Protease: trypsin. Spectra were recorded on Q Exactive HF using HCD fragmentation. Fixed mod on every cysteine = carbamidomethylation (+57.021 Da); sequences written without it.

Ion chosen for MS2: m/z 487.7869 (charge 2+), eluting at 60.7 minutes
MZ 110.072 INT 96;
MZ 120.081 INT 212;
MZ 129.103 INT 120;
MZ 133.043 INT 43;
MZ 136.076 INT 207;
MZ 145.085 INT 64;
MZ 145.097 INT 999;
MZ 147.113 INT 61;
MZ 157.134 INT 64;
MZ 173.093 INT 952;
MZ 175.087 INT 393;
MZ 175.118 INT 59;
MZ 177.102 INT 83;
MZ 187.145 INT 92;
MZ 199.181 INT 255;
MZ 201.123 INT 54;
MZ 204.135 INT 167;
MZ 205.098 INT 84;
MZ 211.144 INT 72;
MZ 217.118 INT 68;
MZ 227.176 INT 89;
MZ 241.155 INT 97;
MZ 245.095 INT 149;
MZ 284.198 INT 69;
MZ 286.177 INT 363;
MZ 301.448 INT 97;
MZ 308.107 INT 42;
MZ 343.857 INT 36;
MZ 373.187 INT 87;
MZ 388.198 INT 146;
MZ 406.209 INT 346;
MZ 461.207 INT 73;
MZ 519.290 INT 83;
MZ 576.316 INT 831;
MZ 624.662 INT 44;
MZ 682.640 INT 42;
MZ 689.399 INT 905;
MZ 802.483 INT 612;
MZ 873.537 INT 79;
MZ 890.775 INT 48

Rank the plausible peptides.
TAILGLW(+15.99)GK - good, 90%

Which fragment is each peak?
- 129.103: y1-H2O
- 145.097: a2
- 147.113: y1
- 173.093: b2
- 199.181: int(IL-CO)
- 204.135: y2
- 227.176: int(IL)
- 284.198: int(ILG)
- 286.177: b3
- 373.187: int(GLW(+15.99))
- 388.198: y3-H2O
- 406.209: y3
- 519.290: y4
- 576.316: y5
- 689.399: y6
- 802.483: y7